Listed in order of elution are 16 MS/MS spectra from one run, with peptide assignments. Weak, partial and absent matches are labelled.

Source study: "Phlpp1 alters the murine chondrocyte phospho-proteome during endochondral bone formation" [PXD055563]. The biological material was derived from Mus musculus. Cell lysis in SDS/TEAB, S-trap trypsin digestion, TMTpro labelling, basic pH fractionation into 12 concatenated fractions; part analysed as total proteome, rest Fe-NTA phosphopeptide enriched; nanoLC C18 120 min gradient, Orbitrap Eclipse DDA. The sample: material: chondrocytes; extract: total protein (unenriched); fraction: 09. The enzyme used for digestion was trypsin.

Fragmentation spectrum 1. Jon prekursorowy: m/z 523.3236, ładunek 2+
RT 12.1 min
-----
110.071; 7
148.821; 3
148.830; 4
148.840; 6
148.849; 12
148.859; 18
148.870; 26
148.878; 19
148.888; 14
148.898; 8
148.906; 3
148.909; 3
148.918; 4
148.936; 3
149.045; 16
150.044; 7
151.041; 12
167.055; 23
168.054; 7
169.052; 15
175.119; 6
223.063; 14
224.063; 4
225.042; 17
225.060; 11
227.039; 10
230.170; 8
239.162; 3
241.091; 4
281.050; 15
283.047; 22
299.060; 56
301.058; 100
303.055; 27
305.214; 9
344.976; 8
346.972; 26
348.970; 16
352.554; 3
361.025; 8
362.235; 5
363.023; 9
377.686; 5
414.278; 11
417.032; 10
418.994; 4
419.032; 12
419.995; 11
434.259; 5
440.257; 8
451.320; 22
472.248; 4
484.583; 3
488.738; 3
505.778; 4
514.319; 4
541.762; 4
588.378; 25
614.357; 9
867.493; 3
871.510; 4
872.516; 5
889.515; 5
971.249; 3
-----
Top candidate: unknown

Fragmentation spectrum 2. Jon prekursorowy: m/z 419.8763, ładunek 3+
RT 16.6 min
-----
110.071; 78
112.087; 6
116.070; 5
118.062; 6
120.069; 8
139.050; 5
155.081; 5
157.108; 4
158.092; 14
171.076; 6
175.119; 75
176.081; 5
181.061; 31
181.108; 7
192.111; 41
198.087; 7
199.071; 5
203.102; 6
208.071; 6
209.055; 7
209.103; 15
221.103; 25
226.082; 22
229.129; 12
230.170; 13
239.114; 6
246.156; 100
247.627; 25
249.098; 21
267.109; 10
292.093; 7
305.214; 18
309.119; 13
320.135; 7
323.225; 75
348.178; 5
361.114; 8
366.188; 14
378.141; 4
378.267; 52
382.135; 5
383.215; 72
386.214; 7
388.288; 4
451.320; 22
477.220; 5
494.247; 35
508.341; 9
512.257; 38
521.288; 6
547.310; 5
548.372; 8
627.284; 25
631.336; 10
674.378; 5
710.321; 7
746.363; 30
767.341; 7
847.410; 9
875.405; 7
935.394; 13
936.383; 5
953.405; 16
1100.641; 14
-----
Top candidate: no reliable match

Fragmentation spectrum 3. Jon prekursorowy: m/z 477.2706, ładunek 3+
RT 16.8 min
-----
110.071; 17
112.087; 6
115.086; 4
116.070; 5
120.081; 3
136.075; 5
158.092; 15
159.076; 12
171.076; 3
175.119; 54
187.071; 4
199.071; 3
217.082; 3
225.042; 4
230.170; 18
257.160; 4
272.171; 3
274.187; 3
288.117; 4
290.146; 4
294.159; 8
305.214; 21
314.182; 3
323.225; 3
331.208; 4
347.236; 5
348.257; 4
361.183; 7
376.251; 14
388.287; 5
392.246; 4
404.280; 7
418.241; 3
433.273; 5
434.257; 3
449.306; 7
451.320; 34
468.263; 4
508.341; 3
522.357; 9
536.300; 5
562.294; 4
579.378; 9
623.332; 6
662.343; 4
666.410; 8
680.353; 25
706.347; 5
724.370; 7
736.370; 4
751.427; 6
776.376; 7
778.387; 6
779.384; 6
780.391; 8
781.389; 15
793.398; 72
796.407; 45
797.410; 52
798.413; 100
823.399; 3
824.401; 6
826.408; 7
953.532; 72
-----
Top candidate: no confident match

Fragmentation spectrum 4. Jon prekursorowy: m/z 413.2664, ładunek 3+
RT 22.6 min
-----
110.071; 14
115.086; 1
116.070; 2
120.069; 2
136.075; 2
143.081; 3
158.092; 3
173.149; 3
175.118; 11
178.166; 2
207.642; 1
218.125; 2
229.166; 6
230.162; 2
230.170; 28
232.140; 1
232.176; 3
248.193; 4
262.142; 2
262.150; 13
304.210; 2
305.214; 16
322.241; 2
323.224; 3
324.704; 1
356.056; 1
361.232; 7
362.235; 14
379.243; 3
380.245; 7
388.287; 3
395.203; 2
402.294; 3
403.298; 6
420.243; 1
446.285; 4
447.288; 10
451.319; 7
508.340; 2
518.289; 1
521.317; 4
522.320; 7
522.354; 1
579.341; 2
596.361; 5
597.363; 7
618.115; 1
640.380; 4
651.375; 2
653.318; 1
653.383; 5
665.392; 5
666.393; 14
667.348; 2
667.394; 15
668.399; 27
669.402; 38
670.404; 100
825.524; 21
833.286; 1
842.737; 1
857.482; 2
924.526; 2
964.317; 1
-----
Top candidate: no reliable match

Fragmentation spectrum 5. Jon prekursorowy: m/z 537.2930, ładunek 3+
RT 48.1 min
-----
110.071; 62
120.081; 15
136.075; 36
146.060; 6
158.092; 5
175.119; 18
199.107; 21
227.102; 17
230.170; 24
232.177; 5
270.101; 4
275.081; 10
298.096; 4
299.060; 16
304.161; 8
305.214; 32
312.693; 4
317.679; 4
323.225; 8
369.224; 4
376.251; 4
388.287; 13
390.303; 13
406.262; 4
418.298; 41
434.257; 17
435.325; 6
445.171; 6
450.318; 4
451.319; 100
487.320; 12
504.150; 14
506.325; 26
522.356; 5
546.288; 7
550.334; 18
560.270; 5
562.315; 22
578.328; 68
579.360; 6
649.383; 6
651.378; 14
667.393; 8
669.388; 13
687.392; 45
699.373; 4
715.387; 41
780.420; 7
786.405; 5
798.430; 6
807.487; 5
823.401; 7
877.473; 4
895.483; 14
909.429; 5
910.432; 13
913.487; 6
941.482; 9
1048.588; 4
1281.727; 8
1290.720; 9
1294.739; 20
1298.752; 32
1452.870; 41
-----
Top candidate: no peptide assigned

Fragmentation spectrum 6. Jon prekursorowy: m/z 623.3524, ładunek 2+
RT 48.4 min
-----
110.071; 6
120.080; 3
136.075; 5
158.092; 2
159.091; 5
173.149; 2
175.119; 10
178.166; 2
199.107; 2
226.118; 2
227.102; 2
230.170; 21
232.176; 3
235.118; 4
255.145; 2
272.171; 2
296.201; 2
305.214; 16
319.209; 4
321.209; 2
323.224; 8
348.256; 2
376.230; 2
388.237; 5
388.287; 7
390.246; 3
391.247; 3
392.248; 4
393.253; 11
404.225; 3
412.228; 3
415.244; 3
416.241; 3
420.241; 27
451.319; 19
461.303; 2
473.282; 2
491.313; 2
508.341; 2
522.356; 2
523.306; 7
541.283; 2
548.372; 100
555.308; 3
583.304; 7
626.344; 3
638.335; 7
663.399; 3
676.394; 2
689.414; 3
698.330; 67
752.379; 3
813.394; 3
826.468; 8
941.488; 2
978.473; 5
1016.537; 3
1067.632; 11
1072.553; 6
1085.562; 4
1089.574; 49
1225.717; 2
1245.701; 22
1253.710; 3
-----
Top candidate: not identified

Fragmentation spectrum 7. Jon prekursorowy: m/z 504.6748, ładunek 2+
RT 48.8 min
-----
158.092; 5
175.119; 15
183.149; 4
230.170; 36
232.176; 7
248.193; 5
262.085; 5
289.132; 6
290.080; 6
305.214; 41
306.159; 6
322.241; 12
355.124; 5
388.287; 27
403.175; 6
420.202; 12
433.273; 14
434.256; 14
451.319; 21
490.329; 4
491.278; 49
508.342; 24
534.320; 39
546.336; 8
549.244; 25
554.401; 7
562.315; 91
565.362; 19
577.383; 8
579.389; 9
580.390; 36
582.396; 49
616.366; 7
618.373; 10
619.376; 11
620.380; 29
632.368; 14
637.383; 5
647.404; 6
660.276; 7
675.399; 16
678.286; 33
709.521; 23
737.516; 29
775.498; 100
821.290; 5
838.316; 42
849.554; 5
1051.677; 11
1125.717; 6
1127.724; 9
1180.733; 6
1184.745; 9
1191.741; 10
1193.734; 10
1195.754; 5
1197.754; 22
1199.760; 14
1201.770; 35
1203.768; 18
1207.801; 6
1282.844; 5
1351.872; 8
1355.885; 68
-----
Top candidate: unidentified

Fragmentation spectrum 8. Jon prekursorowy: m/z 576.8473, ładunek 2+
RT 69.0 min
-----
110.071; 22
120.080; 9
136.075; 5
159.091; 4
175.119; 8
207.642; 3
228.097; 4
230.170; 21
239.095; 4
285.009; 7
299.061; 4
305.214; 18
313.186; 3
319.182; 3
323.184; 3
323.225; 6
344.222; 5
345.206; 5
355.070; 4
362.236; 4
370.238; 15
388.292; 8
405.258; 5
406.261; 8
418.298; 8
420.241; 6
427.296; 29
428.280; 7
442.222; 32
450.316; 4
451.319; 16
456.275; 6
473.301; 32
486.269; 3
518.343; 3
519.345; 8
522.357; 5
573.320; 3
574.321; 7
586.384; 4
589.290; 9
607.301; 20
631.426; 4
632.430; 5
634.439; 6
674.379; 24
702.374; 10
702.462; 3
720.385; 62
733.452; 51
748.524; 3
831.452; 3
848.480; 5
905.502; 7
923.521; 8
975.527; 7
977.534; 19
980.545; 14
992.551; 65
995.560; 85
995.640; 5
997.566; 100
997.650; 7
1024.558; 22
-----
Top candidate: not identified

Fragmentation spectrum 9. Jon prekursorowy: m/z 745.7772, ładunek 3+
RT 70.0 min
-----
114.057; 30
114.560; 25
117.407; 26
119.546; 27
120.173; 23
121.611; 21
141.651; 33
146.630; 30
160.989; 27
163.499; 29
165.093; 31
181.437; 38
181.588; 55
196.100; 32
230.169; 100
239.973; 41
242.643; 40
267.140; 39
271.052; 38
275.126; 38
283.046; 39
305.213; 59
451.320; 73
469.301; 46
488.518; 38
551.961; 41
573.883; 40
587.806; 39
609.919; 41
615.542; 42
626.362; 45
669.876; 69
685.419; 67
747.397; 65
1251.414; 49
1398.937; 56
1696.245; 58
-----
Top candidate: [TMTpro]-K[TMTpro]EAAENSLVAYK[TMTpro]
Confidence: 80%
Runners-up: nothing close
Assigned peaks:
ion	m/z
tag ion	305.213
y(1)	451.320
b(3)++	469.301
b(6)++	626.362
b(7)++	669.876
y(3)	685.419

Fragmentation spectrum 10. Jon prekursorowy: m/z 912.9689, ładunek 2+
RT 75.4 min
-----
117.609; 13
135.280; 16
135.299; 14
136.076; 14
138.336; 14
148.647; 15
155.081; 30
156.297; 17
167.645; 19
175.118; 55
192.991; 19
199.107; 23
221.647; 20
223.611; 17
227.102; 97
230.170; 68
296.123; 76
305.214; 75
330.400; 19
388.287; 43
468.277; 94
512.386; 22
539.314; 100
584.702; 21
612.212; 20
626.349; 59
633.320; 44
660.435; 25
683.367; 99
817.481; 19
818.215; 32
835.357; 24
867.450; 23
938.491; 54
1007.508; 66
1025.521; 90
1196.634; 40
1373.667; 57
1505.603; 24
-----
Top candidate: [TMTpro]-YASGPSASLGGPESAVA
Confidence: 85%
Runners-up: nothing close
Theoretical neutral mass: 1823.9226 Da
Precursor error: +0.4 ppm
Backbone bonds with an ion: 7 of 16
From protein: Plectin (Plec, Q9QXS1)
Organism: Mus musculus
Assigned peaks:
ion	m/z
Imm-Y	136.076
tag ion	305.214
b(1)	468.277
b(2)	539.314
b(3)	626.349
b(4)	683.367
b(6)	867.450
b(7)	938.491
b(8)-H2O	1007.508
b(8)	1025.521

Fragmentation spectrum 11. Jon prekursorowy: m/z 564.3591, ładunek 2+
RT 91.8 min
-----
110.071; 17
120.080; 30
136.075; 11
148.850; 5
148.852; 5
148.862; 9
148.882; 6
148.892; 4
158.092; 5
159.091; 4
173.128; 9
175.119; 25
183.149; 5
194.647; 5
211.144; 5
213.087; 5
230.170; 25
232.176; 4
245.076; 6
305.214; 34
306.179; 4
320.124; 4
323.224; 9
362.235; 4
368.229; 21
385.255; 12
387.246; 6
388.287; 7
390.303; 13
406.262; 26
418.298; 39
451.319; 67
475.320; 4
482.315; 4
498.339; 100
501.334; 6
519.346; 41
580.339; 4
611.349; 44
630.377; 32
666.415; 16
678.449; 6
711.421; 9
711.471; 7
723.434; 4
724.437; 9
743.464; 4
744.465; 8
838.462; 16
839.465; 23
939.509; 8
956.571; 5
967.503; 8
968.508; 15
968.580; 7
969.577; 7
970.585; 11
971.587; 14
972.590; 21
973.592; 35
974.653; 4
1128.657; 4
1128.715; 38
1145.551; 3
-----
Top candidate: unidentified

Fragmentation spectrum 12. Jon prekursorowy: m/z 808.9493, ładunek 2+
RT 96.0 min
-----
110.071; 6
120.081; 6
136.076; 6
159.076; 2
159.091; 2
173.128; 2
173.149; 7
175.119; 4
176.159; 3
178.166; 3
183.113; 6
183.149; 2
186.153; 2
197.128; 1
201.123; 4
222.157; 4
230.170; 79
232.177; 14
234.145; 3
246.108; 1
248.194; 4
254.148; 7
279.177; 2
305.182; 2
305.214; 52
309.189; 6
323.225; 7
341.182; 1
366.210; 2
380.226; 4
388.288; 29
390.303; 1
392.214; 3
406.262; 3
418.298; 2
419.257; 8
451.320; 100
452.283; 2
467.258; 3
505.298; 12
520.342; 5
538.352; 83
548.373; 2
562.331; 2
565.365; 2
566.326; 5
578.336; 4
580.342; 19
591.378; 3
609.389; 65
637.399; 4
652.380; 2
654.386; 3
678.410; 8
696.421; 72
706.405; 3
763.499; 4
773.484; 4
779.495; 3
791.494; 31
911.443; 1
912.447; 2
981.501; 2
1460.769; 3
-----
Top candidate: no reliable match

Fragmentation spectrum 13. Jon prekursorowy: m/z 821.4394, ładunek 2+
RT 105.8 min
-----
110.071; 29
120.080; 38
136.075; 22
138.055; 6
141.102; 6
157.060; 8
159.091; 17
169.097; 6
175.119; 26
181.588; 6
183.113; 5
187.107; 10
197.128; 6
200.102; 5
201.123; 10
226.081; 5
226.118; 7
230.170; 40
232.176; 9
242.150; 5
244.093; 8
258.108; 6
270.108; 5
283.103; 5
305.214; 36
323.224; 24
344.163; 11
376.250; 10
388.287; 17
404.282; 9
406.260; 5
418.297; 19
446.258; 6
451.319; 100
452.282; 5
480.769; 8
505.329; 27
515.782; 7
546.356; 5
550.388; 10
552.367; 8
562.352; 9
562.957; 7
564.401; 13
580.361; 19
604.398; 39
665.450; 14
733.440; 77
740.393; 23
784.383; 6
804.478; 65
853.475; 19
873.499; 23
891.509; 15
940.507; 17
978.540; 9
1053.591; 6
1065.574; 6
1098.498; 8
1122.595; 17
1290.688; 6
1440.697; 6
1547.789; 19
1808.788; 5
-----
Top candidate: unknown

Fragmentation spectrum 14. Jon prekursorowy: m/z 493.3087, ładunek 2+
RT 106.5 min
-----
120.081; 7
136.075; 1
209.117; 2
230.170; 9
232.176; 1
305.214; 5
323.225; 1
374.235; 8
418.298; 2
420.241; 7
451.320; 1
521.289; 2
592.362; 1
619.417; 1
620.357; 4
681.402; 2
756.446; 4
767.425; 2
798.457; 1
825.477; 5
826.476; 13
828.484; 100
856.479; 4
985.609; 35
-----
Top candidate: no peptide assigned

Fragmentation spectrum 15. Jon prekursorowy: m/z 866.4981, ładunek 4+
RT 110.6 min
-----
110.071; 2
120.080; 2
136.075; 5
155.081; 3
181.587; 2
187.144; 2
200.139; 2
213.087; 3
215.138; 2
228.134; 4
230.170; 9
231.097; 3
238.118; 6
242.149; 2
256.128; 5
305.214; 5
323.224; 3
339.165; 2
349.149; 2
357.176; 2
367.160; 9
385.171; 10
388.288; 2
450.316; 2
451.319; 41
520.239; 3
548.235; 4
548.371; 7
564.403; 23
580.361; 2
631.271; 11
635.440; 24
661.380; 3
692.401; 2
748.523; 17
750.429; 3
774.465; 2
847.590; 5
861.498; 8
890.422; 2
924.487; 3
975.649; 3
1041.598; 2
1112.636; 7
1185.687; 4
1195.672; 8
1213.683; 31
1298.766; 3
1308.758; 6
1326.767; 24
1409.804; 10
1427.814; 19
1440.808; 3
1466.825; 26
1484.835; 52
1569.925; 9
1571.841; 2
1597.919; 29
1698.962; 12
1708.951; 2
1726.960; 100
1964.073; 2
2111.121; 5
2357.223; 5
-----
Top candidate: no confident match

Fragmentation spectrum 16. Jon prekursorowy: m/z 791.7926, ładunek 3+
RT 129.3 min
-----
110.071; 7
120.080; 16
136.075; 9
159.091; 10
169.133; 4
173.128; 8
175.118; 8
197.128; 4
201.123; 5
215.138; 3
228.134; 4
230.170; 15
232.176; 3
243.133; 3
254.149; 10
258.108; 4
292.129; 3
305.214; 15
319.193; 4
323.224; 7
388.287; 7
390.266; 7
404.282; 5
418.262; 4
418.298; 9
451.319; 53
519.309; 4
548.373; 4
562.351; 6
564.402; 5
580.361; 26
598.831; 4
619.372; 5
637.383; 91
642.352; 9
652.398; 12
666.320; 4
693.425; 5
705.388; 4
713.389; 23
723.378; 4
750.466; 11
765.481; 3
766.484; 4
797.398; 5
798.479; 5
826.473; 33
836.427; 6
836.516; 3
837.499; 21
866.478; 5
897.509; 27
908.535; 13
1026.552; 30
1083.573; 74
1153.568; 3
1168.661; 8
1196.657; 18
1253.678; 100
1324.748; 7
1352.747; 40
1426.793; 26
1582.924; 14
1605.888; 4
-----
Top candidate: not identified